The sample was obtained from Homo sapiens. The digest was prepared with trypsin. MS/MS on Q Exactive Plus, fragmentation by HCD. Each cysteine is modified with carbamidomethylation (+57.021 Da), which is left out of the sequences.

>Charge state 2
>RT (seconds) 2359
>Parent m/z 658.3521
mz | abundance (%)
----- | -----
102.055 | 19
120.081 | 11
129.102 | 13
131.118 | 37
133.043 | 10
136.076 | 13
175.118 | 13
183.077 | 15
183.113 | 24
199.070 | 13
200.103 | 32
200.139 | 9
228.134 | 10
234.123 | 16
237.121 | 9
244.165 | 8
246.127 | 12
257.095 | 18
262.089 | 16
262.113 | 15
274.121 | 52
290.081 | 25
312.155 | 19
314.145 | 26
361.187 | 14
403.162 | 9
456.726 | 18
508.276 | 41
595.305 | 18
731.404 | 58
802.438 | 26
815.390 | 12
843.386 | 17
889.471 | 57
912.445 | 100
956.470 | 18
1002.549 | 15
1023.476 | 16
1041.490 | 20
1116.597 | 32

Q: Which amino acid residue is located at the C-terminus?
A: R = arginine.

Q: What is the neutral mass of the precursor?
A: Mass (neutral) 1314.690 Da, computed as (m/z − 1.00728) × 2.

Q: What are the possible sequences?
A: AQNLSAPITSASR - firm

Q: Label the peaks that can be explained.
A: 175.118 = y1; 731.404 = y7; 802.438 = y8; 889.471 = y9; 1002.549 = y10; 1116.597 = y11; 200.103 = b2; 314.145 = b3; 183.077 = b2-17
Probable second peptide in the scan: ICEPGYSPTYK (2+, m/z 657.81): 274.121 = b2; 403.162 = b3; 508.276 = y4; 595.305 = y5; 815.390 = y7; 912.445 = y8; 1041.490 = y9